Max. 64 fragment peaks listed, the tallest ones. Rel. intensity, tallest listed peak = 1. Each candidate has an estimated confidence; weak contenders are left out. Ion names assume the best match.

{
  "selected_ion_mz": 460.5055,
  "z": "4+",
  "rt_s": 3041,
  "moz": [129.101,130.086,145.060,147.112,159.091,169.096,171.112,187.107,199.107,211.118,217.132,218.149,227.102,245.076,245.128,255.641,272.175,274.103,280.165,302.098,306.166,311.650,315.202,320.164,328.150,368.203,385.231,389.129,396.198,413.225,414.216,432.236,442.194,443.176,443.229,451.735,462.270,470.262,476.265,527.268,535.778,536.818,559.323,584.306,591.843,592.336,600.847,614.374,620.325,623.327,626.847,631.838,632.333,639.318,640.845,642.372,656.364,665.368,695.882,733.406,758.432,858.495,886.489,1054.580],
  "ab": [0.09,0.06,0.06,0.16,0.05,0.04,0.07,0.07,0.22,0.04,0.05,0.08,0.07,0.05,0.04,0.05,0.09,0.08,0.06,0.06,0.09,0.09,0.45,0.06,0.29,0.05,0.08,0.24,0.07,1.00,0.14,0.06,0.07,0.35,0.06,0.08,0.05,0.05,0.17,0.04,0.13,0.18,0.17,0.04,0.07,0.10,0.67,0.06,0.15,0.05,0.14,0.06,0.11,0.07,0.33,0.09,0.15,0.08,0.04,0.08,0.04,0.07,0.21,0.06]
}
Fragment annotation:
413.23 b4
600.85 y10++
315.20 y3
640.85 b11++
199.11 internal-PE-CO
536.82 y9++
559.32 y5
476.27 y12+++
147.11 y1
656.36 y11-H2O++
535.78 b9++
632.33 b11-NH3++
592.34 y10-NH3++
129.10 y1-H2O
311.65 b6-NH3++
665.37 y11++
385.23 y7++
218.15 y2
396.20 b4-NH3
639.32 b6
227.10 internal-PE
631.84 b11-H2O++
130.09 y1-NH3
280.17 y5++
320.16 b6++
432.24 internal-QFR
462.27 y4
255.64 b5++
217.13 internal-PF-CO
527.27 b9-NH3++
169.10 internal-PA
211.12 b2-NH3
245.13 internal-PF
584.31 b10++
Call: ARANPEQFRPIPFPAK
Est. probability: 99%
Mods: none
Error: -1.2 ppm
Share of listed intensity explained: 63%
Bonds covered: 11 of 15
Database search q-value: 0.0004

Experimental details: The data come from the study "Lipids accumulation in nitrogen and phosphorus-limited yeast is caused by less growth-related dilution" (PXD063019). The study covers Yarrowia lipolytica and Rhodotorula toruloides. Sample conditions: strain: IFO0880; material: cells; method: label-free data-dependent acquisition, Orbitrap Fusion Lumos. The protease here was trypsin. The spectra were recorded with HCD fragmentation.